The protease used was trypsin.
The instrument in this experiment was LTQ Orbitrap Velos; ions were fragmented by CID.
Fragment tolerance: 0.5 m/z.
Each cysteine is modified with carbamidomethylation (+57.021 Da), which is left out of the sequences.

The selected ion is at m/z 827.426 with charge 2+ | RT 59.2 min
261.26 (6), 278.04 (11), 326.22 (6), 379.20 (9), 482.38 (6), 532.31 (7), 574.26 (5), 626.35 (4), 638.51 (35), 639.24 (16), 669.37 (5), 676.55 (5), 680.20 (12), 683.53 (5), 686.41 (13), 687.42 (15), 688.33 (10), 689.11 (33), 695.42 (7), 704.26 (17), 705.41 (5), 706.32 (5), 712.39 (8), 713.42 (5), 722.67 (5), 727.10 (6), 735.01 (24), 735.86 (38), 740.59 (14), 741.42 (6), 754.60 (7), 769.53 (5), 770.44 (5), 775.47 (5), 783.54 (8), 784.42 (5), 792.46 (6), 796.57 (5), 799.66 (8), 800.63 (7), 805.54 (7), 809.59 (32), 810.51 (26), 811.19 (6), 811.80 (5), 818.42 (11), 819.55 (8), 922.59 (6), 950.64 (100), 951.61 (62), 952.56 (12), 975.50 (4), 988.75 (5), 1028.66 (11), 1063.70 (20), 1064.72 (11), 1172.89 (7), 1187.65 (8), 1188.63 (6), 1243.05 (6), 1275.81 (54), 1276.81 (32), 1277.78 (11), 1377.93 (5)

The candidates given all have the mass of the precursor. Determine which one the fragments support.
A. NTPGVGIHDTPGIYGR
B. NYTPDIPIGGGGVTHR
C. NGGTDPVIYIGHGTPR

Best fit: B
The b and y ions that match come to 4 for A, 14 for B and 5 for C.

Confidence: 0.99
Peak identities:
* 261.26 = b2-NH3
* 278.04 = b2
* 379.20 = b3
* 532.31 = y11++
* 574.26 = b5-NH3
* 626.35 = y6
* 638.51 = y13++
* 676.55 = a6
* 680.20 = y14-H2O++
* 683.53 = y7
* 686.41 = b6-H2O
* 687.42 = b6-NH3
* 689.11 = y14++
* 704.26 = b6
* 705.41 = b6 isotope
* 740.59 = y8
* 741.42 = y8 isotope
* 783.54 = b7-H2O
* 818.42 = prec-H2O++
* 950.64 = y10
* 951.61 = y10 isotope
* 1028.66 = b10
* 1063.70 = y11
* 1064.72 = y11 isotope
* 1275.81 = y13
* 1276.81 = y13 isotope